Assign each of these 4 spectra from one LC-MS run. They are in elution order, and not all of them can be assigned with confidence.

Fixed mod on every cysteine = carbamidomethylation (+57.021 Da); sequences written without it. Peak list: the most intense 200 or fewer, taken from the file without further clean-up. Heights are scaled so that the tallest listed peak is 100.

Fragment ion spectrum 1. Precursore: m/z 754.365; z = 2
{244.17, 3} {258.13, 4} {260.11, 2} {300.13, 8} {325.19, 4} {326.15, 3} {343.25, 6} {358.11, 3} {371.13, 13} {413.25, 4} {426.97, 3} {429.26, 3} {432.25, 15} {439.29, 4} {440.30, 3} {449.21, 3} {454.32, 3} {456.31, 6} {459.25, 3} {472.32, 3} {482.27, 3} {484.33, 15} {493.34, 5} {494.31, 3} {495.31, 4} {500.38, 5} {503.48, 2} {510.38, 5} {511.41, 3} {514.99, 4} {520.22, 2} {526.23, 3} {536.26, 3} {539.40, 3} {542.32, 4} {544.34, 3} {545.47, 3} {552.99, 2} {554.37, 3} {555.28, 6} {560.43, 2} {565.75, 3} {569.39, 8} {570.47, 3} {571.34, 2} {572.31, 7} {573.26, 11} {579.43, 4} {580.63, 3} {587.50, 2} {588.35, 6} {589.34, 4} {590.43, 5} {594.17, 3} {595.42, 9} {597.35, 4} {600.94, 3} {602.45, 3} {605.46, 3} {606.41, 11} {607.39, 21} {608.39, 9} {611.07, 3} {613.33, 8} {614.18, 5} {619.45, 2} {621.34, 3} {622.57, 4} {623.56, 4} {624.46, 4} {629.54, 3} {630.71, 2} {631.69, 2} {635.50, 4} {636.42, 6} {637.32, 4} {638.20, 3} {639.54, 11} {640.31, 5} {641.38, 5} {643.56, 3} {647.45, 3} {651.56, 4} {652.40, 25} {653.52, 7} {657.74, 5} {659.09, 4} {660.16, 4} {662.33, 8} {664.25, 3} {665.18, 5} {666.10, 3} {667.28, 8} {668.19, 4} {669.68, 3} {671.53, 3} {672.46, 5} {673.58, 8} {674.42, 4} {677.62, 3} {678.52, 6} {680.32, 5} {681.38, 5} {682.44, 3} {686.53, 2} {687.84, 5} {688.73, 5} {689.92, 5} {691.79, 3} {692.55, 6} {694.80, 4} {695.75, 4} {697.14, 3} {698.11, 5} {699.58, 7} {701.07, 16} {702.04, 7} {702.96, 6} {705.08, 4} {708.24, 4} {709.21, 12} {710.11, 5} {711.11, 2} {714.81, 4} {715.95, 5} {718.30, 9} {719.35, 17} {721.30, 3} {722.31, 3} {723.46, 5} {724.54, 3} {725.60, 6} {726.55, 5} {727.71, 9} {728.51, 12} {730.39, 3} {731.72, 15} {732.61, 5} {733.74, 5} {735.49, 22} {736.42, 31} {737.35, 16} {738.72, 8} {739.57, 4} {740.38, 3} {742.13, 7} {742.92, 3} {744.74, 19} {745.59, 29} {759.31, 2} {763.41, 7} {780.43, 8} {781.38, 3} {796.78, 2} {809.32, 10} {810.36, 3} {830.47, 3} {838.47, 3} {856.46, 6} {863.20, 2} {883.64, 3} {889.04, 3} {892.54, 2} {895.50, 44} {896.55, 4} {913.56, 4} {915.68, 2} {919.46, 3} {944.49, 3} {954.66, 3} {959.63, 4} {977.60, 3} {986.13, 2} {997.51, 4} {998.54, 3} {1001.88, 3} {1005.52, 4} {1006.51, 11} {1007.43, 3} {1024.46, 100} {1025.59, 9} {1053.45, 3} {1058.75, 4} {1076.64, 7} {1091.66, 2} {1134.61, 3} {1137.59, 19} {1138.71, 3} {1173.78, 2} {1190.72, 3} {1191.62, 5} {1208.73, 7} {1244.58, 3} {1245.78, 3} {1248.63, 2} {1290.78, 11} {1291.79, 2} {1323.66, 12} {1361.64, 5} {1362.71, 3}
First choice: IADAIEDQGYDVAK
Certainty: 0.99
Close rivals: nothing close
Chemical formula: C65H102N16O25 | Monoisotopic mass: 1506.7202 Da | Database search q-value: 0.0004 | Protein: Copper chaperone CopZ (copZ, O32221)
Peak assignments: 300.13 b3; 343.25 a4; 371.13 b4; 432.25 y4; 456.31 a5; 484.33 b5; 595.42 y5 or b6-H2O; 613.33 b6; 652.40 y6; 653.52 y6 isotope; 662.33 y12^2+; 728.51 b7; 745.59 precursor-H2O^2+; 780.43 y7; 781.38 y7 isotope; 838.47 b8-H2O; 856.46 b8; 895.50 y8; 896.55 y8 isotope; 913.56 b9; 1006.51 y9-H2O; 1024.46 y9; 1025.59 y9 isotope; 1076.64 b10; 1137.59 y10; 1138.71 y10 isotope; 1290.78 b12; 1291.79 b12 isotope; 1323.66 y12; 1361.64 b13; 1362.71 b13 isotope

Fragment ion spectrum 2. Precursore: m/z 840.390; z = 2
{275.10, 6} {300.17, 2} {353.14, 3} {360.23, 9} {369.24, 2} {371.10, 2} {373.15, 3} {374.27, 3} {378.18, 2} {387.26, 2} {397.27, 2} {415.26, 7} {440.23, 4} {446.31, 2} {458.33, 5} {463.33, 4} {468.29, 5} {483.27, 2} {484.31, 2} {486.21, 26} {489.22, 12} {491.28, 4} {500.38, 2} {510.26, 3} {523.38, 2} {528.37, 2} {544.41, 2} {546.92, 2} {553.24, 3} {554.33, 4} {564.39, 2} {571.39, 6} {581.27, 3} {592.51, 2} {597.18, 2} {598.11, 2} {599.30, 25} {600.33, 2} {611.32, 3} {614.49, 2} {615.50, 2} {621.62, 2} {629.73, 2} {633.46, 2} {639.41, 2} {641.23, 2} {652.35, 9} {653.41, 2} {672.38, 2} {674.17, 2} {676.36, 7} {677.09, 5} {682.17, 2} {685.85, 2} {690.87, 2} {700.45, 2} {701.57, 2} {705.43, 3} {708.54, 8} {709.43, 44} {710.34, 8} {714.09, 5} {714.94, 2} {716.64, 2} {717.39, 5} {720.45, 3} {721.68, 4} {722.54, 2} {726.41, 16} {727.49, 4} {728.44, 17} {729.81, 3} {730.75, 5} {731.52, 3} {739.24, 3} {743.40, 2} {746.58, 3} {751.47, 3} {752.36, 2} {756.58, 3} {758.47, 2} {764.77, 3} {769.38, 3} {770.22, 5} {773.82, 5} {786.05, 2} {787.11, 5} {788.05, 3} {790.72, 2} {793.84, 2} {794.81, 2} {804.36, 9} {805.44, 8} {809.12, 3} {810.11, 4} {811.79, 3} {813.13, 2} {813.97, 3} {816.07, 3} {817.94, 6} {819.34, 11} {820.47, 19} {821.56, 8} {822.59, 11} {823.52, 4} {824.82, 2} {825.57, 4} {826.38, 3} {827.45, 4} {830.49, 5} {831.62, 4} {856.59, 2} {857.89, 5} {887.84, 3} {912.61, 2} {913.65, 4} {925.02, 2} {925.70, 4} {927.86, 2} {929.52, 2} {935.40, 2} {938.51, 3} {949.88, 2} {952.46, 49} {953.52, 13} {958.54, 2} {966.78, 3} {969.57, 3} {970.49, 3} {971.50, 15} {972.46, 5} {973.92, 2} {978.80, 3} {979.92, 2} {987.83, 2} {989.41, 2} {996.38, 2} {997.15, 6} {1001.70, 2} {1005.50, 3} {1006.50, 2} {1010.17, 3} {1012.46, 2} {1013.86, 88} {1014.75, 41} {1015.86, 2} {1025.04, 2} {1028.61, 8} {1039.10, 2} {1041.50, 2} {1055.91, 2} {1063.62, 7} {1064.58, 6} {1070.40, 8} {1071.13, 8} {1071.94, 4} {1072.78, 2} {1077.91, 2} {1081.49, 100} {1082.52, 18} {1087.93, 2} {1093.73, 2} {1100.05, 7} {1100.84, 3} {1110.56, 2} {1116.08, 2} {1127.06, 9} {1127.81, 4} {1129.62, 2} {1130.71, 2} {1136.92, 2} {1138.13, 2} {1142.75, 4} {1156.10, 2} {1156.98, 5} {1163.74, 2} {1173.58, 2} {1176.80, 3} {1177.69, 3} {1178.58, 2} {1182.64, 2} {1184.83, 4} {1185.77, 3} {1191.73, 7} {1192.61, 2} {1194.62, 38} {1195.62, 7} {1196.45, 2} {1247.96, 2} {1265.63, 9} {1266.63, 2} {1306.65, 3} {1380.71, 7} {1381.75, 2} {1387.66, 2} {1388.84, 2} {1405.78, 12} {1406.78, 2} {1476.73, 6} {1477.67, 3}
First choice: unknown

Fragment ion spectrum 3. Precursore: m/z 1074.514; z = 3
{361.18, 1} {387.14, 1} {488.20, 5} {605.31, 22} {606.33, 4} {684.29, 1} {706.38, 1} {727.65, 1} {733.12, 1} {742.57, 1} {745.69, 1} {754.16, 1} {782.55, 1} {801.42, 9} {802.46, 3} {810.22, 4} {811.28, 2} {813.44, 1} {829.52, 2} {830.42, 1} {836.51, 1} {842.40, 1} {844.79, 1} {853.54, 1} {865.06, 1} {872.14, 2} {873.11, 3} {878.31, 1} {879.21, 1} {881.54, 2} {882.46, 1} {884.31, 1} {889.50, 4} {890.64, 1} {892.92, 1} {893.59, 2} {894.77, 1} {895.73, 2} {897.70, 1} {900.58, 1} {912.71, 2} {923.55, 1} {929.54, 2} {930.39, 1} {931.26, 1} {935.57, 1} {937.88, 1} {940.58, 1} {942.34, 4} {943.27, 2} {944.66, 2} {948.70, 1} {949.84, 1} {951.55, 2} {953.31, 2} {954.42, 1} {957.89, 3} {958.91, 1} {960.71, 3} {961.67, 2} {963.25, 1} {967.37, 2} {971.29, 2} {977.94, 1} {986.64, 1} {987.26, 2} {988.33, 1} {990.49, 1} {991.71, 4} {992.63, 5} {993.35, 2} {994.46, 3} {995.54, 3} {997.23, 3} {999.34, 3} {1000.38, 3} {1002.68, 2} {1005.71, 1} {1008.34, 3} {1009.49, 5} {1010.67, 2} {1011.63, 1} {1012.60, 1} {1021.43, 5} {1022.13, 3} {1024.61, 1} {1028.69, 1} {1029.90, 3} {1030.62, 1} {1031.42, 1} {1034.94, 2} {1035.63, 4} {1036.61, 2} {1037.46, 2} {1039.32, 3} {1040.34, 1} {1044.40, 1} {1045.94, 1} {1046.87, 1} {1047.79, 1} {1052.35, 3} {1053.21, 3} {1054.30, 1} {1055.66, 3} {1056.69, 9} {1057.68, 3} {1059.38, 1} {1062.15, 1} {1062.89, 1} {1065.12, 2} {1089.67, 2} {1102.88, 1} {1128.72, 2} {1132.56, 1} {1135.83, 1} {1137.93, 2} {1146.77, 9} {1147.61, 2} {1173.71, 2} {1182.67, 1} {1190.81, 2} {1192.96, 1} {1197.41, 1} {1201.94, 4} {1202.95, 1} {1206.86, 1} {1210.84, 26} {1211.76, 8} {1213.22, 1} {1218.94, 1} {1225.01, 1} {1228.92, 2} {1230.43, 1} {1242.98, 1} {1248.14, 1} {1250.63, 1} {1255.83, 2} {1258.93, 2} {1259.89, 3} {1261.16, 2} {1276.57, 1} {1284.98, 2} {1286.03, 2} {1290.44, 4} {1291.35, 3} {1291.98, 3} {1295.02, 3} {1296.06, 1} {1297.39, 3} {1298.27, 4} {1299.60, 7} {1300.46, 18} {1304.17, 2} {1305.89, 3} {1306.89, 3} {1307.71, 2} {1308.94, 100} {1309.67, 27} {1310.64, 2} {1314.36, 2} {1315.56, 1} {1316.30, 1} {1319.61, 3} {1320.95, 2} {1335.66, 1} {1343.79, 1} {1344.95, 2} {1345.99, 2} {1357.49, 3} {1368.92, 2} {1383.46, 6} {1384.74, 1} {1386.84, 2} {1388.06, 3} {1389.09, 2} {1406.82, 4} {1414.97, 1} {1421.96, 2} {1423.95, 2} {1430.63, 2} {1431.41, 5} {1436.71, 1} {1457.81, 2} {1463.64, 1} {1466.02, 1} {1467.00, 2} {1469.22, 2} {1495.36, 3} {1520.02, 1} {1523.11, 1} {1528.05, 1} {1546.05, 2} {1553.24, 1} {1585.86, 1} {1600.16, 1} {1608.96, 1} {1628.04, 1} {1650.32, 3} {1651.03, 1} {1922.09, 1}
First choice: ERYEQ[+0.9840]PHAGGLFSAQLETGGYQPVPFAGDV
Certainty: 0.40
Close rivals: ERYEQPHAGGLFSAQ[+0.9840]LETGGYQPVPFAGDV [0.25]; ER[+0.9840]YEQPHAGGLFSAQLETGGYQPVPFAGDV [0.10]; ERYEQPHAGGLFSAQLETGGYQPVPFAGDV at M+1 [0.05]; other [0.20]
Peak assignments (best match): 605.31 y6; 606.33 y6 isotope; 801.42 y8; 802.46 y8 isotope; 893.59 b16^2+; 929.54 y9; 930.39 y9 isotope; 957.89 b17^2+; 994.46 b8-H2O; 1056.69 b20-H2O^2+; 1146.77 b21^2+; 1210.84 b22^2+; 1300.46 b24-H2O^2+; 1308.94 b24^2+; 1386.84 b12; 1431.41 b26^2+; 1495.36 b28^2+

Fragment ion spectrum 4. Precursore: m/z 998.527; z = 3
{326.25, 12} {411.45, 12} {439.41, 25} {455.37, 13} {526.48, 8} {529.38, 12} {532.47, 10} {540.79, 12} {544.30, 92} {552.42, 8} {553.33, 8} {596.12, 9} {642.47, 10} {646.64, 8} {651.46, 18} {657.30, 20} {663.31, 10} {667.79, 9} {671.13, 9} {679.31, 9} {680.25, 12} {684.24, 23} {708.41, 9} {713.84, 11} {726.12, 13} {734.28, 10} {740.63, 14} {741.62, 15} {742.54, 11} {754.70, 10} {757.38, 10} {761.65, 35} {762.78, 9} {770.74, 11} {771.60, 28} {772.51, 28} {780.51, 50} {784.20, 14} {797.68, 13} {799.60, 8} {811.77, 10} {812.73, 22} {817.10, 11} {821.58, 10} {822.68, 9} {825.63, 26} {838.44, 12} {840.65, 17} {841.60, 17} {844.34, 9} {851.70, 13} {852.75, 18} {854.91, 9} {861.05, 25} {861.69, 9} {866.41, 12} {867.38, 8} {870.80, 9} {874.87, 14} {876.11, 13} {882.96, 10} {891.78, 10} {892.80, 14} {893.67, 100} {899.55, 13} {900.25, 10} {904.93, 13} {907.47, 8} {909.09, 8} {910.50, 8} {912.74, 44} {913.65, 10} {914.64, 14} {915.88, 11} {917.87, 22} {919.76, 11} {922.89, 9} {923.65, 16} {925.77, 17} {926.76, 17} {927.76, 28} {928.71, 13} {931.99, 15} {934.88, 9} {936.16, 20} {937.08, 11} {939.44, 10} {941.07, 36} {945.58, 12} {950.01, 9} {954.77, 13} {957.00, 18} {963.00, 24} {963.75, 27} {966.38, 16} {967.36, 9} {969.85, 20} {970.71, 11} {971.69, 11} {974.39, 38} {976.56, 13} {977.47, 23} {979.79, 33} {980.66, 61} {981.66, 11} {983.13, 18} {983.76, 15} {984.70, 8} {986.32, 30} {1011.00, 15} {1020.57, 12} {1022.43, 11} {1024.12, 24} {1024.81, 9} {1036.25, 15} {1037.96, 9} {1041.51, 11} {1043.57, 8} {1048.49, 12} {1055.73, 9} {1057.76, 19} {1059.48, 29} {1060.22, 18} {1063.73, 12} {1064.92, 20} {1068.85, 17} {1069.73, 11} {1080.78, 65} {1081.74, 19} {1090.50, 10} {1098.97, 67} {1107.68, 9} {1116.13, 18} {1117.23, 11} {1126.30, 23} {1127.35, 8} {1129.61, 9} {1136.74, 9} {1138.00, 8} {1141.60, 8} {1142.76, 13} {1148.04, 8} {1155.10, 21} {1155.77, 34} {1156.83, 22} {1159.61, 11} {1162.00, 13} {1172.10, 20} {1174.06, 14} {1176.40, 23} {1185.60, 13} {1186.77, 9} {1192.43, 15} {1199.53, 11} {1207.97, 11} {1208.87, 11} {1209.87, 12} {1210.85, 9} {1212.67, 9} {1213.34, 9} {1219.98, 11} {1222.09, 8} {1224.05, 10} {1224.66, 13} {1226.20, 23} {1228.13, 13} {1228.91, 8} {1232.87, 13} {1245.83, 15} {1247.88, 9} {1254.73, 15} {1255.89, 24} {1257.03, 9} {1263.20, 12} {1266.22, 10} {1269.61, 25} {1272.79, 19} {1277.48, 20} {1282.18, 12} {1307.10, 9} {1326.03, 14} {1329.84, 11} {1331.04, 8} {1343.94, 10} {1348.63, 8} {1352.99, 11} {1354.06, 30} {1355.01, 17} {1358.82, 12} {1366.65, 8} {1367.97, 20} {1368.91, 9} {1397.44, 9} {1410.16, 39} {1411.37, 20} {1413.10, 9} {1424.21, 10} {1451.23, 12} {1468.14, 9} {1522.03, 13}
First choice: N[+0.9840]NILSQASQAMLAQANQQPQNVLQLLR at M+1
Certainty: 0.45
Close rivals: NNILSQASQAMLAQ[+0.9840]ANQQPQNVLQLLR at M+1 [0.20]; N[+0.9840]NILSQASQ[+0.9840]AMLAQANQQPQNVLQLLR [0.05]; other [0.30]
Peak assignments (best match): 526.48 b5-NH3; 529.38 y4; 642.47 y5; 741.62 y6; 761.65 y13^2+; 825.63 y14^2+; 861.05 y15^2+; 983.13 y17^2+; 1080.78 y9; 1081.74 y9 isotope; 1159.61 b11; 1232.87 b23^2+; 1410.16 b26^2+

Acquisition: The biological source of the sample is Bacillus subtilis subsp. subtilis str. 168. Cells sonicated; optional small-protein enrichment on 8.5 nm pore styrene-divinylbenzene resin; TCEP/iodoacetamide; digestion with trypsin, Lys-C or Arg-C (RapiGest in main experiment); C18 tips; nanoLC C18 20 cm; top20 CID on Orbitrap Elite or top10 HCD on Q Exactive. Sample conditions: strain: 168 trp+; material: cells (intracellular proteins); extract: Lys-C digest; method: LTQ Orbitrap Elite, CID. The sample was digested using trypsin. Method used for fragmentation: CID. Fragment tolerance: 0.5 m/z.